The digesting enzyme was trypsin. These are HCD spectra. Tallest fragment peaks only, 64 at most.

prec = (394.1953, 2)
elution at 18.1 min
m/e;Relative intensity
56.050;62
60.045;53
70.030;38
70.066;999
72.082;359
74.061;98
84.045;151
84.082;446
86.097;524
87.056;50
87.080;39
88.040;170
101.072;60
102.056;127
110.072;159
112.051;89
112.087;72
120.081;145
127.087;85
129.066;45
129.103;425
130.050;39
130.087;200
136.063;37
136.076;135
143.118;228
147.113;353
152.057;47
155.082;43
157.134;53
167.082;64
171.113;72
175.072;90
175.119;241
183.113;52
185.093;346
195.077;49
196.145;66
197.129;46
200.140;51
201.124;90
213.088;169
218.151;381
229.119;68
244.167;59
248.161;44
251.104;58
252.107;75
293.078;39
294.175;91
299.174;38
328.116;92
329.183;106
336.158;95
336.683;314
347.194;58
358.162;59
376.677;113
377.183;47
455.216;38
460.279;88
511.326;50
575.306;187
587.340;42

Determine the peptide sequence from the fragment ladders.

The neutral mass of the precursor (m/z 394.1953, 2+) is 786.376 Da.

y series, C-terminal residue first, counted from water plus a proton (19.018):
y1 147.113: +128.095 = K
y2 218.151: +71.038 = A
y3 347.194: +129.043 = E
y4 460.279: +113.085 = L/I
y5 575.306: +115.027 = D
End of the y ladder to MH+: 212.08 = a mass that would fit D + P

b series, N-terminal residue first, counted from a proton (1.007):
b2 213.088: +212.081 = a mass that would fit D + P
b3 328.116: +115.028 = D

So far the sequence reads [212.081]DLEAK, with masses in place of the unread parts. Mass does not tell L from I, so L stands for either.

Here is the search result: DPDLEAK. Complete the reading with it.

DP accounts for the 212.081 gap (calc. 212.080).
Its calculated mass is 786.376 Da, and the precursor gives 786.376.

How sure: secure, 99%
Ion assignments: {"immonium P": 70.066, "immonium E-H2O": 84.045, "immonium K-NH3": 84.082, "immonium L/I": 86.097, "a1": 88.040, "immonium E": 102.056, "y1-H2O": 129.103, "y1-NH3": 130.087, "y1": 147.113, "a2": 185.093, "b2-H2O": 195.077, "y2-H2O": 200.140, "y2-NH3": 201.124, "b2": 213.088, "y2": 218.151, "DL internal": 229.119, "b3": 328.116, "y3-H2O": 329.183, "y6^2+": 336.683, "y3": 347.194, "DLE internal": 358.162, "PDLE internal": 455.216, "y4": 460.279, "y5": 575.306}